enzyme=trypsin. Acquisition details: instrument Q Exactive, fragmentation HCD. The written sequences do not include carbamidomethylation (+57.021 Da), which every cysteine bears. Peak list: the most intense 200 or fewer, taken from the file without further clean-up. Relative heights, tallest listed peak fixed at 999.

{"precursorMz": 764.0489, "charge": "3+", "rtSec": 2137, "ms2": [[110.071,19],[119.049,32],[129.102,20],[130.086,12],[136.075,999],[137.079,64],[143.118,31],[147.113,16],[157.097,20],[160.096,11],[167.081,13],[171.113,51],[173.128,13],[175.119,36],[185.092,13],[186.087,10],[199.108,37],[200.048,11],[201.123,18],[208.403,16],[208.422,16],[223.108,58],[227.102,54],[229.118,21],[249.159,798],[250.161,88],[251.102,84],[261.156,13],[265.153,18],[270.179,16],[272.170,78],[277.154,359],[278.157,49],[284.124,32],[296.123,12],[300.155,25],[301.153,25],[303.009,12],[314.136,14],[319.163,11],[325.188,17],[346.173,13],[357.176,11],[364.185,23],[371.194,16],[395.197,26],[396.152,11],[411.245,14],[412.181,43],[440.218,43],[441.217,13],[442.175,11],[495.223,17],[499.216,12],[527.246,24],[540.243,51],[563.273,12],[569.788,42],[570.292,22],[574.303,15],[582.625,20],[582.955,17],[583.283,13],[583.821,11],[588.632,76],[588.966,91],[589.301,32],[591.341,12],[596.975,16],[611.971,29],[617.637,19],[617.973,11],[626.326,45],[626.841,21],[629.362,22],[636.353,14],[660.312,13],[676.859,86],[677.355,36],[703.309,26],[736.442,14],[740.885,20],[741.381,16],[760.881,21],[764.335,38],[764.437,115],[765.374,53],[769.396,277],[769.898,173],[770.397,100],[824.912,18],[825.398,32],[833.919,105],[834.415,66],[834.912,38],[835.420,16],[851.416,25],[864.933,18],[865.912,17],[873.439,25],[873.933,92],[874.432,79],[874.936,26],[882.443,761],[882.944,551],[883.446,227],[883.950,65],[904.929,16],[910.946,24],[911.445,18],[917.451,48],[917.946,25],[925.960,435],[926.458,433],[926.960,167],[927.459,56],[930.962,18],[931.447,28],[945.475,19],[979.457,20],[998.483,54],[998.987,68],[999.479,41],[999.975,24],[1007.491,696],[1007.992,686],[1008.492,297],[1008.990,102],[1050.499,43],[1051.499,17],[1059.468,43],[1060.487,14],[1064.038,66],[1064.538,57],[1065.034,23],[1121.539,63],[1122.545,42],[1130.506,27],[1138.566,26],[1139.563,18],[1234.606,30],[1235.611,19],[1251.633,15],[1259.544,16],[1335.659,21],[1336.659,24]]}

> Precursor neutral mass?
The expression (m/z − 1.00728) × 3 evaluates to 2289.125 Da.

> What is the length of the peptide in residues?
Its length is 19 residues.

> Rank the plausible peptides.
* YLYSPEGQTIAAQNYYRPR, almost certain

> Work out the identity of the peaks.
Imm-Y = 136.08; Imm-Y iso1 = 137.08; internal SP-CO = 157.10; internal SP-H2O = 167.08; y1 = 175.12; internal SP = 185.09; internal GQ = 186.09; internal PE-CO = 199.11; internal YS-CO = 223.11; internal PE = 227.10; a2 = 249.16; a2 iso1 = 250.16; internal YS = 251.10; y2 = 272.17; b2 = 277.15; b2 iso1 = 278.16; internal PEG = 284.12; internal SPE-H2O = 296.12; internal SPE = 314.14; internal LYS-H2O = 346.17; internal LYS = 364.19; y3-NH3 = 411.25; internal PEGQ = 412.18; b3 = 440.22; b3 iso1 = 441.22; b4 = 527.25; y9²⁺ = 569.79; y9²⁺ iso1 = 570.29; y4-NH3 = 574.30; y4 = 591.34; y16³⁺ = 617.64; y16³⁺ iso1 = 617.97; y10²⁺ = 626.33; y11²⁺ = 676.86; y11²⁺ iso1 = 677.36; y12²⁺ = 740.89; y12²⁺ iso1 = 741.38; y13-NH3²⁺ = 760.88; y13²⁺ = 769.40; y13²⁺ iso1 = 769.90; y13²⁺ iso2 = 770.40; y14-H2O²⁺ = 824.91; y14-NH3²⁺ = 825.40; y14²⁺ = 833.92; y14²⁺ iso1 = 834.42; y14²⁺ iso2 = 834.91; y14²⁺ iso3 = 835.42; y6-NH3 = 851.42; y15-H2O²⁺ = 873.44; y15-NH3²⁺ = 873.93; y15-NH3²⁺ iso1 = 874.43; y15-NH3²⁺ iso2 = 874.94; y15²⁺ = 882.44; y15²⁺ iso1 = 882.94; y15²⁺ iso2 = 883.45; y15²⁺ iso3 = 883.95; y16-NH3²⁺ = 917.45; y16-NH3²⁺ iso1 = 917.95; y16²⁺ = 925.96; y16²⁺ iso1 = 926.46; y16²⁺ iso2 = 926.96; y16²⁺ iso3 = 927.46; y17-H2O²⁺ = 998.48; y17-H2O²⁺ iso1 = 998.99; y17²⁺ = 1007.49; y17²⁺ iso1 = 1007.99; y17²⁺ iso2 = 1008.49; y17²⁺ iso3 = 1008.99; y8-NH3 = 1050.50; y8-NH3 iso1 = 1051.50; y18²⁺ = 1064.04; y18²⁺ iso1 = 1064.54; y18²⁺ iso2 = 1065.03; y9-NH3 = 1121.54; y9-NH3 iso1 = 1122.55; y9 = 1138.57; y9 iso1 = 1139.56